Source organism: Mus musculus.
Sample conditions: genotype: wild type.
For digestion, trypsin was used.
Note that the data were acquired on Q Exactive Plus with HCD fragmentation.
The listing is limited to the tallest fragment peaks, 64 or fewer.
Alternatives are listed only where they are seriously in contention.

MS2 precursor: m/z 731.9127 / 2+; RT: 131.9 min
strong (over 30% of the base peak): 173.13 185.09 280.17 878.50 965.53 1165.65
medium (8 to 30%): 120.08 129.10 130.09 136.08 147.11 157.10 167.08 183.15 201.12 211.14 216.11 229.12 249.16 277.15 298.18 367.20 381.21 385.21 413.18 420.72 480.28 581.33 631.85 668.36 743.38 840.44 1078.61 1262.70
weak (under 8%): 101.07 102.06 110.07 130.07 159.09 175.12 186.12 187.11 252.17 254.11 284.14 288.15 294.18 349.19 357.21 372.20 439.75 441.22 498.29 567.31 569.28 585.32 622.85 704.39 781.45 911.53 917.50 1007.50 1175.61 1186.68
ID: SLPSLSPLSTVSFK (very high, 99%)
Chemical formula: C67H111N15O21 | Mass error: +2.0 ppm | Share of listed intensity explained: 75% | Bond coverage: 12 of 13 | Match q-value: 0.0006 | From protein: Reticulon-4 (Rtn4, Q99P72) | Location: 218-231 | Measured neutral mass: 1461.811 Da | Residues whose order the peaks leave open: S1-L2
What each peak is:
mz,ion
147.11,y1
294.18,y2
381.21,y3
480.28,y4
581.33,y5
668.36,y6
781.45,y7
878.50,y8
439.75,y8^2
965.53,y9
1078.61,y10
1165.65,y11
1262.70,y12
631.85,y12^2
201.12,b2
298.18,b3
385.21,b4
498.29,b5
585.32,b6
129.10,y1-H2O
130.09,y1-NH3
277.15,y2-NH3
622.85,y12-H2O^2
280.17,b3-H2O
367.20,b4-H2O
567.31,b6-H2O
173.13,a2
357.21,a4
157.10,int(PS-CO)
167.08,int(PS-H2O)
183.15,int(LP-CO)
185.09,int(PS)
187.11,int(VS)
211.14,int(LP)
288.15,int(SLS)
120.08,imm F